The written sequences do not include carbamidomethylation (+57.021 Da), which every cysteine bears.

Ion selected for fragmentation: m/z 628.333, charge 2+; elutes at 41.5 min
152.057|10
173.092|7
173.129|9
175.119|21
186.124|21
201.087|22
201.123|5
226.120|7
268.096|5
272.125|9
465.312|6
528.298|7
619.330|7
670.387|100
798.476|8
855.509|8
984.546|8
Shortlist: {"EAAEGKPVEIGR": "99%"}
Modified residues: none
Molecular formula: C53H90N16O19
Explained intensity: 84%
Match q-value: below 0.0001
Protein: Pyridine nucleotide-disulfide oxidoreductase family protein (SPO1776, Q5LSJ2)
Location: 107-118
Protein's organism: Ruegeria pomeroyi
Order taken from the database: E1-A2, P7-G11
Identified fragments:
  670.387 y6
  201.087 b2
  186.124 GK internal
  175.119 y1
  272.125 b3
  855.509 y8
  984.546 y9
  798.476 y7
  619.330 p-18^2
  173.092 a2
  528.298 y10^2

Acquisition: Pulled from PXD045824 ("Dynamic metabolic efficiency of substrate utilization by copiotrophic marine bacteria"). The study's record names Alteromonas macleodii and Ruegeria pomeroyi DSS-3. Enzyme used for proteolysis: trypsin. Spectra were acquired on Orbitrap Fusion.